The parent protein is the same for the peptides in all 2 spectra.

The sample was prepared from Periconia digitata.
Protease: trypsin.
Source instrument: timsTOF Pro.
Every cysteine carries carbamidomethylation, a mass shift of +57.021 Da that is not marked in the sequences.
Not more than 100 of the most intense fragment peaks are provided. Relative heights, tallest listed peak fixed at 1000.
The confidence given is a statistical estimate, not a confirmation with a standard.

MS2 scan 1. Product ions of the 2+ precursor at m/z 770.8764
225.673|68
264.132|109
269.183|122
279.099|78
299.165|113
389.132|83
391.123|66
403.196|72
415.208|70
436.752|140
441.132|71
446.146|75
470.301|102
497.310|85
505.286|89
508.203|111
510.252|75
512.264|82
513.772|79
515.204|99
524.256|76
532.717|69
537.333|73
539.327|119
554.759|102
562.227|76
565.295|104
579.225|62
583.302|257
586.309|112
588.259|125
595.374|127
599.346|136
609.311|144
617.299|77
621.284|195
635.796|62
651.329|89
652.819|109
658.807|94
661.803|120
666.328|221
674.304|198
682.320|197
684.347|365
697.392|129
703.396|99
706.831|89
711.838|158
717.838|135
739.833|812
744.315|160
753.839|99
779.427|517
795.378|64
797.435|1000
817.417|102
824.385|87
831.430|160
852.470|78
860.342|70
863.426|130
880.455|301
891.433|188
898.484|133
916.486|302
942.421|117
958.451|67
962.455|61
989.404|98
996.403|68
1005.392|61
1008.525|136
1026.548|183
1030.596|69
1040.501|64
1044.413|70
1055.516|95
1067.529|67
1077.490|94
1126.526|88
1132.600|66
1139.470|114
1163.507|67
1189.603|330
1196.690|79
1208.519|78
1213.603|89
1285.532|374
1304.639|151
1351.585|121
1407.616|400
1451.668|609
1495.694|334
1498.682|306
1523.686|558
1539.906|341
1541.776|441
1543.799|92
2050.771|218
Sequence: VLSDPATLTQYDAF
Assignment confidence: 99%
Fragment annotation: 415.21 = b4 | 508.20 = internal-TQYD | 512.26 = b5 | 515.20 = y4 | 565.30 = b6-H2O | 583.30 = b6 | 666.33 = b7-H2O | 684.35 = b7 | 744.32 = y6 | 779.43 = b8-H2O | 797.44 = b8 | 880.46 = b9-H2O | 898.48 = b9 | 958.45 = y8 | 1008.53 = b10-H2O | 1026.55 = b10 | 1126.53 = y10 | 1189.60 = b11 | 1304.64 = b12

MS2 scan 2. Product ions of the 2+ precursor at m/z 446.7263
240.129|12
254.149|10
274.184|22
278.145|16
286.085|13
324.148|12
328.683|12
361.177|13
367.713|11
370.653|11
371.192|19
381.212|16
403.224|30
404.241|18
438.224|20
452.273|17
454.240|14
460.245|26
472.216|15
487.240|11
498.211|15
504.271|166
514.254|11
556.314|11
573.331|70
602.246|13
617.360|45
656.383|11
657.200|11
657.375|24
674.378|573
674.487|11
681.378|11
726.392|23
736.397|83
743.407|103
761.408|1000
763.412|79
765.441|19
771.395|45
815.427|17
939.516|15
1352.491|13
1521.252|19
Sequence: MSGLTEVR
Assignment confidence: 99%
Fragment annotation: 274.18 = y2 | 328.68 = y6-H2O^2 | 381.21 = y7^2 | 403.22 = y3 | 438.22 = prec-NH3^2 | 472.22 = b5-H2O | 487.24 = y4-NH3 | 504.27 = y4 | 617.36 = y5 | 674.38 = y6 | 743.41 = y7-H2O | 761.41 = y7

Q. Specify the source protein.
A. Flavodoxin-like domain-containing protein (PDIGIT_LOCUS4620, A0A9W4U8N4).

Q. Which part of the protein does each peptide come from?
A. VLSDPATLTQYDAF (89-102), MSGLTEVR (181-188).

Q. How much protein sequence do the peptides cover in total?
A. A total of 22 of 232 residues (9%).